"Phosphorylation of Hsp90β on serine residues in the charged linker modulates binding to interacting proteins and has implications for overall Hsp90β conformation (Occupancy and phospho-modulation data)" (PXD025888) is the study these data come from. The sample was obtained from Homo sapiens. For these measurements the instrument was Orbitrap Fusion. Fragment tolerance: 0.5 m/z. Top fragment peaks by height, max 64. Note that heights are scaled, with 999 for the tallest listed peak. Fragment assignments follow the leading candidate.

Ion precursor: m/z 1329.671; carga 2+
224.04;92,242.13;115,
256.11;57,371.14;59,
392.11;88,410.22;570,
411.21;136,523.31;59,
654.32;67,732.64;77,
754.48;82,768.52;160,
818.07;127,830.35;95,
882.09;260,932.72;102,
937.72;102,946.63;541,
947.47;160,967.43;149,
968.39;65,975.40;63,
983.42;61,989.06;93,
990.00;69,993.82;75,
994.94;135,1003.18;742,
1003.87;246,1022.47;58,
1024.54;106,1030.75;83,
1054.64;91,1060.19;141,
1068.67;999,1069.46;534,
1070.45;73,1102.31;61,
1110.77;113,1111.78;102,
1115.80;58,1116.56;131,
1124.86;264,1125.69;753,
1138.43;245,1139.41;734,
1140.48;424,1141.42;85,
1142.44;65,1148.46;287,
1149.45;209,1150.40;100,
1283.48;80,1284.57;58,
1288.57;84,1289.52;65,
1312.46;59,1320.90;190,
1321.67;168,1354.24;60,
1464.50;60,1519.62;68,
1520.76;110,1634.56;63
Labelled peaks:
b2 224.04
y2 242.13
b4 392.11
y4 410.22
y4 isotope 411.21
y5 523.31
y6 654.32
b16++ 768.52
y16++ or b17++ 818.07
b8 830.35
b18++ 882.09
b19++ 946.63
b9 967.43
b9 isotope 968.39
y19++ 983.42
b20++ 1003.18
y9 or b10 1024.54
b21++ 1068.67
b11 1139.41
b11 isotope 1140.48
prec-H2O++ 1320.90
b15 1464.50
y15 1519.62
What it could be: {"GR(+10.01)PAPGFHHGDGPGNAVQEIMIPASK(+8.01)": "99%"}
Mods: a heavy SILAC label on R2 and a heavy SILAC label on K26; Elemental formula: C103[13C]12H178N30[15N]6O34S; Calculated monoisotopic mass: 2657.3252 Da; Share of listed intensity explained: 52%; Bonds covered: 14 of 25; Order not shown by the fragments: G1-R2, P3-A4, P5-F7, G10-D11, G12-N15, V17-Q18, P23-A24, S25-K26